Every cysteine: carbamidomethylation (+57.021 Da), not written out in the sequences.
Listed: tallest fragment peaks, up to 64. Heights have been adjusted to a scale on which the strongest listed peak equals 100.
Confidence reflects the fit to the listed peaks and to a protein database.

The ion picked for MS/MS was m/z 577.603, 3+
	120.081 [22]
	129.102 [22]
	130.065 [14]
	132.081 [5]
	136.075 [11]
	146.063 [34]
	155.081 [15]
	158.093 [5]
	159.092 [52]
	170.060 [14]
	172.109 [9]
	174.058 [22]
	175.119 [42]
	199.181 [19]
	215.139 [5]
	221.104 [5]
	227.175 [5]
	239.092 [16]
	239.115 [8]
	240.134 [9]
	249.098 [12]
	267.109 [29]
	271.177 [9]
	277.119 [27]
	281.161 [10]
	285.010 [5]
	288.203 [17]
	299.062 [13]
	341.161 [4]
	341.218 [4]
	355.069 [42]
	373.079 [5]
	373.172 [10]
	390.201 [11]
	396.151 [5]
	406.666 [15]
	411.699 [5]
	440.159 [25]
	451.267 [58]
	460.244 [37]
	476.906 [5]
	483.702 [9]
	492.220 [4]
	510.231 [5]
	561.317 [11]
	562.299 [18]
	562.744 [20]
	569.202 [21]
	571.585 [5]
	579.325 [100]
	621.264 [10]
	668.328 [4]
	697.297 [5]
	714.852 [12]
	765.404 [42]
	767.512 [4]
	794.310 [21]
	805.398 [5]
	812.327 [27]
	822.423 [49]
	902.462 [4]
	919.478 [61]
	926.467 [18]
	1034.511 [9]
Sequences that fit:
  (ac)-MEHEKDPGWQYLR (confident)
Mods: acetylation on the N-terminus | Elemental formula: C77H111N21O23S | Calculated monoisotopic mass: 1729.7882 Da | Share of listed intensity explained: 71% | Backbone bonds with an ion: 12 of 12 | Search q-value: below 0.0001 | Source protein: Myosin-4 (unc-54, P02566)
Annotation: {"immonium Y": 136.075, "a1": 146.063, "PG internal": 155.081, "y1-NH3": 158.093, "immonium W": 159.092, "b1": 174.058, "y1": 175.119, "EH-CO internal": 239.115, "EH-H2O internal": 249.098, "EH internal": 267.109, "y2-NH3": 271.177, "y2": 288.203, "PGW internal": 341.161, "EKD internal": 373.172, "EHE internal": 396.151, "b6++": 406.666, "b3": 440.159, "y3": 451.267, "y7++": 460.244, "y11+++": 476.906, "b8++": 483.702, "HEKD internal": 510.231, "y4-H2O": 561.317, "y4-NH3": 562.299, "b4": 569.202, "y4": 579.325, "b5": 697.297, "y11++": 714.852, "y5": 765.404, "b6-H2O": 794.310, "y6-NH3": 805.398, "b6": 812.327, "y6": 822.423, "y7": 919.478, "y8": 1034.511}

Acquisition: The analysed material came from Caenorhabditis elegans. Experimental condition: material: whole animals, neuronal proteins labelled by TurboID; genotype: pan-neuronal pkc-1(A160E) gain of function; pan-neuronal TurboID; time: young adult; extract: streptavidin-enriched proteins, total peptides. The digesting enzyme was trypsin. Spectra were recorded on Q Exactive HF using HCD fragmentation.